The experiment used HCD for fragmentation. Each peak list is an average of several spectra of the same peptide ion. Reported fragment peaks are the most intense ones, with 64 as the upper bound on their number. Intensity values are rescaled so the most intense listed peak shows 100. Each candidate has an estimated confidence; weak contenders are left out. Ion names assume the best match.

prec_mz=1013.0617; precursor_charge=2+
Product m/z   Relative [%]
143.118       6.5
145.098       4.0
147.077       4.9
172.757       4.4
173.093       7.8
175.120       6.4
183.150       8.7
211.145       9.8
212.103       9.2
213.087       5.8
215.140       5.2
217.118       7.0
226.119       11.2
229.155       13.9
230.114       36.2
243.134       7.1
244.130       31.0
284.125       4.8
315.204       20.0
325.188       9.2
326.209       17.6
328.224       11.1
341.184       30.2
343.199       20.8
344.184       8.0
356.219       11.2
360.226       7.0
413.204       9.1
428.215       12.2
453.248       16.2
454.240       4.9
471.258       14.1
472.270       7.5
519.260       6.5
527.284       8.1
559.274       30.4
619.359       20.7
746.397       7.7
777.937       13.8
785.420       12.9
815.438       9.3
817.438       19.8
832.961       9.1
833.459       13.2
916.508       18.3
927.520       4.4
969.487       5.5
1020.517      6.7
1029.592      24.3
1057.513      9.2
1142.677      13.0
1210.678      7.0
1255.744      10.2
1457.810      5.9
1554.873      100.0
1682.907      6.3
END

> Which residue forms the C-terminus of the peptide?
The residue is lysine (K).

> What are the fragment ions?
y_5+ at 519.260 | y_7+ at 746.397 | y_8+ at 817.438 | y_9+ at 916.508 | y_10+ at 1029.592 | y_11+ at 1142.677 | y_14+ at 1457.810 | y_15+ at 1554.873 | y_15++ at 777.937 | b_2+ at 173.093 | b_3+ at 230.114 | b_4+ at 343.199 | b_5+ at 471.258 | y_16-H2O++ at 832.961 | y_16-NH3++ at 833.459 | b_3-H2O+ at 212.103 | b_4-H2O+ at 325.188 | b_5-H2O+ at 453.248 | a_2+ at 145.098 | a_4+ at 315.204 | internal QP at 226.119 | internal PSDL at 413.204 | b_5+ 13C at 472.270

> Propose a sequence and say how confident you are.
1. TAGLQPSDLIIVAARPSMGK, probability 0.99

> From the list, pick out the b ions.
b2, b3, b4 and b5.

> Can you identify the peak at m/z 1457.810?
That peak, m/z 1457.810, is y_14+: the last 14 residues (SDLIIVAARPSMGK), charge 1+.